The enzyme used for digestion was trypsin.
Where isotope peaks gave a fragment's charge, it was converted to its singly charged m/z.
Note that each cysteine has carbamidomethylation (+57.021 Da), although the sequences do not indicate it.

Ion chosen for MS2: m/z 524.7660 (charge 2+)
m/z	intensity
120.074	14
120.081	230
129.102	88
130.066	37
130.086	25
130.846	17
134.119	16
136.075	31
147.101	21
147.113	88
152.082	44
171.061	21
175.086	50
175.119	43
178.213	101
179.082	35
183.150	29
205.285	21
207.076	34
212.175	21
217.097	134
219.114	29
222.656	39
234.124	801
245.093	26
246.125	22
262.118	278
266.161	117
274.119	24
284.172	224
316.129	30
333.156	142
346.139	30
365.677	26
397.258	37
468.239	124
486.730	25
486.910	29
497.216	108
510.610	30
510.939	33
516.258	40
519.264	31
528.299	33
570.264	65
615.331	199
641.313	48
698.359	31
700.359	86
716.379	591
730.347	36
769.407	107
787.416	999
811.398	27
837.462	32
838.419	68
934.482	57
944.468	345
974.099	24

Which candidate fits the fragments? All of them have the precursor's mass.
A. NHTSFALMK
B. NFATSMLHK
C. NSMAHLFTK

Option B: NFATSMLHK. Matching b and y ions: 2 for A, 10 for B and 2 for C.

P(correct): 99%
Matched peaks: y7 787.416 | a2 234.124 | y6 716.379 | b2 262.118 | imm F 120.081 | y2 284.172 | y5 615.331 | b3 333.156 | y2-H2O 266.161 | y7-H2O 769.407 | y1 147.113 | y1-H2O 129.102 | y8 934.482 | prec-NH3++ 516.258 | y3 397.258 | y4 528.299 | b3-NH3 316.129 | internal-FA 219.114 | b2-NH3 245.093 | y1-NH3 130.086